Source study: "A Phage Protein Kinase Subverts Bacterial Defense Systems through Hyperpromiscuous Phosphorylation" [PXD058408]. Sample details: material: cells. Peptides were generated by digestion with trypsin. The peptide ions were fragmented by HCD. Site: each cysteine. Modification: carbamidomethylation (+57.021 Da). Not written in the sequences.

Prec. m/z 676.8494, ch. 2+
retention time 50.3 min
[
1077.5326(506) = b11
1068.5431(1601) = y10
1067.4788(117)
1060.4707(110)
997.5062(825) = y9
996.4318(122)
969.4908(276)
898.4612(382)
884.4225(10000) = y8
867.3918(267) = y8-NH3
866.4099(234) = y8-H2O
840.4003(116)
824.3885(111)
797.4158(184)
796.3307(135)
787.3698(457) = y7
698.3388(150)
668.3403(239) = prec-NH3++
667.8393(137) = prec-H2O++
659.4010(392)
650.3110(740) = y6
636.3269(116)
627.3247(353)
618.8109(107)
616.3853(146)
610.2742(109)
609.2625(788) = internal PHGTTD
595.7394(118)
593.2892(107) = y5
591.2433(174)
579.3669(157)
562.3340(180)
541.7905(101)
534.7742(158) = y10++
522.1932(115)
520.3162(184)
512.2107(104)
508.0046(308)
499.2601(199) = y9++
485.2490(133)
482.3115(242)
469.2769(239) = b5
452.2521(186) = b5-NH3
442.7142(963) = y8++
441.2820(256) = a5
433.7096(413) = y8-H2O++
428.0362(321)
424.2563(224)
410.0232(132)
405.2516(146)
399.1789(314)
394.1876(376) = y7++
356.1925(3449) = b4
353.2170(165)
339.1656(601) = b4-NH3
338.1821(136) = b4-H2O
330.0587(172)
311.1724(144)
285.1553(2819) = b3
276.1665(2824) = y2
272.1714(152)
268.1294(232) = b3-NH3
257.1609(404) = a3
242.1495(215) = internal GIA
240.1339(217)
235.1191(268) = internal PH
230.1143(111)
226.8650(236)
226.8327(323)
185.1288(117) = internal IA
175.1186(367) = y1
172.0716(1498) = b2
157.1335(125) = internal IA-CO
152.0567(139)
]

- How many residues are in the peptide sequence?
  A total of 13 residues.

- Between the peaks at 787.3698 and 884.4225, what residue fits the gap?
  The spacing comes out at 97.0527. That corresponds to proline (P), residue mass 97.0528.

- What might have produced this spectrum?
  NGIAIPHGTTDTR [0.99]

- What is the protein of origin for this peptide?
  Multiphosphoryl transfer protein (fruB, P69812), residues 56 to 68.

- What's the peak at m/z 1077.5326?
  That peak, m/z 1077.5326, is b11: the first 11 residues (NGIAIPHGTTD), charge 1+.

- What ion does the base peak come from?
  m/z 884.4225, ion y8, the last 8 residues (PHGTTDTR), charge 1+.

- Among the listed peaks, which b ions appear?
  b2, b3, b4, b5 and b11.